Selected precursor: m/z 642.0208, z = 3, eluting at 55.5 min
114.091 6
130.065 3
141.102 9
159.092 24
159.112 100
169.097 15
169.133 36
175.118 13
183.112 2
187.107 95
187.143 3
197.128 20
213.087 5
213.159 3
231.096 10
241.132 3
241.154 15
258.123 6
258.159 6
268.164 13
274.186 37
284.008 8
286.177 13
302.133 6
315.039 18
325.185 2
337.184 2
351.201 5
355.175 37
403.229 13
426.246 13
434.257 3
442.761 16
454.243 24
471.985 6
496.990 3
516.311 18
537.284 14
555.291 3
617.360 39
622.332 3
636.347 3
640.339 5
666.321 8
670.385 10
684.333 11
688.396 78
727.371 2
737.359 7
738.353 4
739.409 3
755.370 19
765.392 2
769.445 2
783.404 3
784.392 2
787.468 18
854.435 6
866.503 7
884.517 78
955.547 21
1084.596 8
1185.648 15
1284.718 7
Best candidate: SVVPAWVTEAPVATLEVR
Certainty: very high
Modified residues: none | Molecular formula: C88H142N22O26 | Monoisotopic mass: 1923.0466 Da | Precursor mass error: -3.1 ppm | Intensity explained: 82% | From protein: tRNA (adenine(37)-N6)-methyltransferase (TRMO, Q9BU70) | Location: 323-340 | Organism: Homo sapiens | Neutral mass: 1923.041 Da | Residues whose order the peaks leave open: S1-V2, P4-W6
Peaks accounted for: 159.092 -> W immonium, 159.112 -> a2, 169.097 -> b2-H2O, 169.133 -> int(VP-CO), 175.118 -> y1, 187.107 -> b2, 197.128 -> int(VP), 213.087 -> int(TE-H2O), 231.096 -> int(TE), 258.123 -> int(AW), 268.164 -> b3-H2O, 274.186 -> y2, 286.177 -> b3, 302.133 -> int(TEA), 355.175 -> int(PAW), 403.229 -> y3, 442.761 -> y8++, 454.243 -> int(VPAW), 516.311 -> y4, 555.291 -> int(PAWVT), 617.360 -> y5, 622.332 -> b6-H2O, 636.347 -> precursor-NH3+++, 640.339 -> b6, 670.385 -> y6-H2O, 684.333 -> int(PAWVTE), 688.396 -> y6, 739.409 -> b7, 769.445 -> y7-H2O, 787.468 -> y7, 866.503 -> y8-H2O, 884.517 -> y8, 955.547 -> y9, 1084.596 -> y10, 1185.648 -> y11, 1284.718 -> y12

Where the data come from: Derived from Homo sapiens. Proteolytic enzyme: trypsin. Ion dissociation was performed by HCD.